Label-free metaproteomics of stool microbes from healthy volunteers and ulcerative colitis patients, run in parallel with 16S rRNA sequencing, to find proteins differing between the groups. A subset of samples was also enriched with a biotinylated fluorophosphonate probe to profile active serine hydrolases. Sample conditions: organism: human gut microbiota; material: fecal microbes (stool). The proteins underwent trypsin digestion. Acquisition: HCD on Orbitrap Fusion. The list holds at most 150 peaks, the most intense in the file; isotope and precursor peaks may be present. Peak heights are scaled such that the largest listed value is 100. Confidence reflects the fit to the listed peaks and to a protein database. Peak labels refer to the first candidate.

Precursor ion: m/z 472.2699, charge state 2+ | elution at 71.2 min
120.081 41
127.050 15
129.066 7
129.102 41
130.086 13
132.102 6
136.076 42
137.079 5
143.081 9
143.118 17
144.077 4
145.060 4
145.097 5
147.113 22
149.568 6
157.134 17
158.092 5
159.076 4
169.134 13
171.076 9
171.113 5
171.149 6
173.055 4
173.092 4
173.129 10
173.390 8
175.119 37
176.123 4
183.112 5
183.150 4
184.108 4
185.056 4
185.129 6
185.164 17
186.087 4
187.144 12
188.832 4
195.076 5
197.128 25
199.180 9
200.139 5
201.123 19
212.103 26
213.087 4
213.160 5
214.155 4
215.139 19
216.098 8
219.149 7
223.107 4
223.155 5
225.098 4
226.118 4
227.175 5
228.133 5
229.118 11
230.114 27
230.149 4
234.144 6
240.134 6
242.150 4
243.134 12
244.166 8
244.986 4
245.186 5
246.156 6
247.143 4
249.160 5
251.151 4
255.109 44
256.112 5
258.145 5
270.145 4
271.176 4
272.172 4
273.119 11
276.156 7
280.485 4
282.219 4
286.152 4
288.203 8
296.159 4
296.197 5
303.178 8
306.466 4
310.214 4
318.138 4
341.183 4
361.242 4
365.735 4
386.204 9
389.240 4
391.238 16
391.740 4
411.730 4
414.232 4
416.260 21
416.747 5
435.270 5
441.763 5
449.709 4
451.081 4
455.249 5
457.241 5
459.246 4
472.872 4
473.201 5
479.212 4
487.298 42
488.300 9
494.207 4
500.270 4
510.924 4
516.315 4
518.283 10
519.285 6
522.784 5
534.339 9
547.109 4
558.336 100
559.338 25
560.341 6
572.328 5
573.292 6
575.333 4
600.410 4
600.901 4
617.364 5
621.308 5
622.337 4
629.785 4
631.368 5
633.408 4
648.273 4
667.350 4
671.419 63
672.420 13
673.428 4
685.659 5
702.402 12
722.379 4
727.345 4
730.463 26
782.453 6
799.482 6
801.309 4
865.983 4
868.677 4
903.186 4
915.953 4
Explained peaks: b1 at 145.06; y1-NH3 at 158.09; y1 at 175.12; y1 isotope at 176.12; b2-H2O at 255.11; b2-H2O isotope at 256.11; b2 at 273.12; y2-NH3 at 286.15; y2 at 303.18; b3 at 386.20; y3 at 416.26; b4 at 457.24; y4 at 487.30; y4 isotope at 488.30; y5 at 558.34; y5 isotope at 559.34; y5 2nd isotope at 560.34; y6 at 671.42; y6 isotope at 672.42; y6 2nd isotope at 673.43; y7-NH3 at 782.45; y7 at 799.48
Suggested sequence: (+43.01)-TQIAALQR, fairly high
Intensity explained: 31% | Measured neutral mass: 942.525 Da